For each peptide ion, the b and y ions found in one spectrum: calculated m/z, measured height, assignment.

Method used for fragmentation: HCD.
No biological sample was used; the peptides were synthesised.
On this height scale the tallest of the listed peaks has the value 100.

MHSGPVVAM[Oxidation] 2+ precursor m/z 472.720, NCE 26
166.053 ... 100 y(1)
237.090 ... 97 y(2)
269.107 ... 7 b(2)
336.159 ... 15 y(3)
354.679 ... 5 b(7)(2+)
356.139 ... 4 b(3)
390.197 ... 6 b(8)(2+)
413.160 ... 4 b(4)
609.281 ... 33 b(6)
676.333 ... 2 y(7)
708.350 ... 79 b(7)
779.387 ... 59 b(8)

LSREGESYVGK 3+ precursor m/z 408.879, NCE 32
147.113 ... 45 y(1)
201.123 ... 7 b(2)
204.134 ... 77 y(2)
233.637 ... 6 y(4)(2+)
303.203 ... 34 y(3)
466.266 ... 13 y(4)
512.757 ... 10 y(9)(2+)
543.289 ... 9 b(5)
553.298 ... 12 y(5)
556.273 ... 100 y(10)(2+)
672.331 ... 10 b(6)
759.363 ... 7 b(7)

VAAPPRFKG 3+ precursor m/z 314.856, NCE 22
171.113 ... 6 b(2)
204.134 ... 1 y(2)
242.150 ... 1 b(3)
254.156 ... 1 y(4)(2+)
302.682 ... 1 y(5)(2+)
351.203 ... 100 y(3)
351.208 ... 100 y(6)(2+)
386.727 ... 24 y(7)(2+)
422.245 ... 21 y(8)(2+)
507.304 ... 1 y(4)
604.357 ... 20 y(5)
701.409 ... 17 y(6)
772.446 ... 1 y(7)

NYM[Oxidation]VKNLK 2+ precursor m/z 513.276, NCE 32
147.113 ... 50 y(1)
260.197 ... 20 y(2)
278.114 ... 36 b(2)
374.240 ... 39 y(3)
374.723 ... 32 y(6)(2+)
425.149 ... 30 b(3)
456.255 ... 97 y(7)(2+)
502.335 ... 38 y(4)
524.217 ... 6 b(4)
601.403 ... 60 y(5)
652.312 ... 5 b(5)
748.439 ... 100 y(6)
766.355 ... 17 b(6)
879.439 ... 9 b(7)
911.502 ... 10 y(7)